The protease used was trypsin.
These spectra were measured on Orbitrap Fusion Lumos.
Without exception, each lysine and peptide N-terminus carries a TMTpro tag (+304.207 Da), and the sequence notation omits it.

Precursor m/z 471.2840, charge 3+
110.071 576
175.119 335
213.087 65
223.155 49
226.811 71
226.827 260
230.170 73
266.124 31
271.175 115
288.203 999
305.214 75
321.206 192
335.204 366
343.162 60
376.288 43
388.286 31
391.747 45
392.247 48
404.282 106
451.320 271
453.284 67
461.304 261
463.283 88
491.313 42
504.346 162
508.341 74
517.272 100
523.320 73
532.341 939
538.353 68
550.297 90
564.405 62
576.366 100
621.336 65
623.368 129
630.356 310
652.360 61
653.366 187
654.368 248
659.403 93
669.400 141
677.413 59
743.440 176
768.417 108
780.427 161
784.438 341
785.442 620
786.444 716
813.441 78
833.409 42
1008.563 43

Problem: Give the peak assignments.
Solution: y2 at 288.203, b3 at 532.341, Imm-H at 110.071, b4++ at 335.204, y1 at 175.119, y5 at 630.356, b2 at 461.304, y6 at 743.440, a3 at 504.346, b4 at 669.400, y2-NH3 at 271.175, b1 at 404.282, y4 at 517.272, tag ion at 305.214, IND internal at 343.162, b5++ at 391.747, y9 at 1008.563, a1 at 376.288, GAH internal at 266.124

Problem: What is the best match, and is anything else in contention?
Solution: VGAHIINDIR
P(correct): 99%